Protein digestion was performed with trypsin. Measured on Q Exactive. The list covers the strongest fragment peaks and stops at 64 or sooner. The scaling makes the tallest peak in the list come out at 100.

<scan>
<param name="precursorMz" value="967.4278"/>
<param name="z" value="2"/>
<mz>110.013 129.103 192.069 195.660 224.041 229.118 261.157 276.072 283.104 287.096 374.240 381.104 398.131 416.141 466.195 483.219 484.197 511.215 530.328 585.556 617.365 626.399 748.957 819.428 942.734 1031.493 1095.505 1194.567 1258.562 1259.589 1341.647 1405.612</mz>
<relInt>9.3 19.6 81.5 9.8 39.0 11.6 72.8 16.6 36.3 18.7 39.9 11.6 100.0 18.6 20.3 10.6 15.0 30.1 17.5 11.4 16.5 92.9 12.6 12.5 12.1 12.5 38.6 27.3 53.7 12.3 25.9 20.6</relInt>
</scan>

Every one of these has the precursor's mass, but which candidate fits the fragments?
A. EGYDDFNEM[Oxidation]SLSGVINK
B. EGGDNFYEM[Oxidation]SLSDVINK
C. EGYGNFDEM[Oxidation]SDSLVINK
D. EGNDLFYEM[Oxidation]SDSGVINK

D, that is, EGNDLFYEM[Oxidation]SDSGVINK.

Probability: 99%
Fragment annotation: 398.131: b4-H2O, 261.157: y2, 1258.562: y11, 374.240: y3, 1095.505: y10, 283.104: b3-H2O, 511.215: b5-H2O, 1194.567: y11-CH4SO, 1405.612: y12, 129.103: y1-H2O, 287.096: int(GND), 416.141: b4, 530.328: y5, 617.365: y6, 819.428: y8, 229.118: int(DL)